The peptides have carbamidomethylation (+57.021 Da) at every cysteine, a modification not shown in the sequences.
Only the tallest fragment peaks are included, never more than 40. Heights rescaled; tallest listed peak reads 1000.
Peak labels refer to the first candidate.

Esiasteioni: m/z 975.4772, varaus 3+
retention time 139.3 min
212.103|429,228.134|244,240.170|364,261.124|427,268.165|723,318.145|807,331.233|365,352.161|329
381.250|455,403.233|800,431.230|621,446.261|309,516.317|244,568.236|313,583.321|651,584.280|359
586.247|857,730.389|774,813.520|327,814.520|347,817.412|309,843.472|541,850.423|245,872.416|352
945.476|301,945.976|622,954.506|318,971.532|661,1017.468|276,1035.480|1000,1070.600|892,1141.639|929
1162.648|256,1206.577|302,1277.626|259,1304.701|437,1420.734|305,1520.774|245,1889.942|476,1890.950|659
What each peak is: 331.233 = y3 | 446.261 = y4 | 583.321 = y5 | 730.389 = y6 | 843.472 = y7 | 971.532 = y8 | 1070.600 = y9 | 1141.639 = y10 | 1304.701 = y11 | 1520.774 = y13 | 1889.942 = y18 | 945.476 = y18^2 | 261.124 = b2 | 318.145 = b3 | 431.230 = b4 | 817.412 = b8 | 1035.480 = b10 | 954.506 = y8-17 | 1017.468 = b10-18 | 403.233 = a4 | 212.103 = PGG internal | 228.134 = VQ internal | 268.165 = PGI internal | 381.250 = PGII internal | 945.976 = y18^2 iso1 | 1890.950 = y18 iso1
Call: YPGIISADSMPGGGTTDYAVQIFHDAIK
Match confidence: 0.99
Modifications: none | Molecular formula: C131H198N32O42S | Theoretical neutral mass: 2923.4062 Da | Mass error: +1.2 ppm | Share of listed intensity explained: 75% | Protein match: L-threonine 3-dehydrogenase, mitochondrial (tdh, A0A8P4K1G0) | Residues: 223-250 | Protein's organism: Dicentrarchus labrax | Observed mass: 2923.410 Da | Residues whose order the peaks leave open: Y1-P2, I5-D8, S9-M10, P11-T15, T16-D17, A26-K28

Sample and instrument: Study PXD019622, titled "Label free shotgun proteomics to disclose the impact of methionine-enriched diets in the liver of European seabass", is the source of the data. Sample source (organism): Dicentrarchus labrax. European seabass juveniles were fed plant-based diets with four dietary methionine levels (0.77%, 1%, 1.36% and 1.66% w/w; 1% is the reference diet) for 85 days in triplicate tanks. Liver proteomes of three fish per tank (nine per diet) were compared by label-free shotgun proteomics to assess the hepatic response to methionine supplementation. The sample: material: liver; time: 85 days of feeding. The peptides result from digestion with trypsin. The data come from Q Exactive.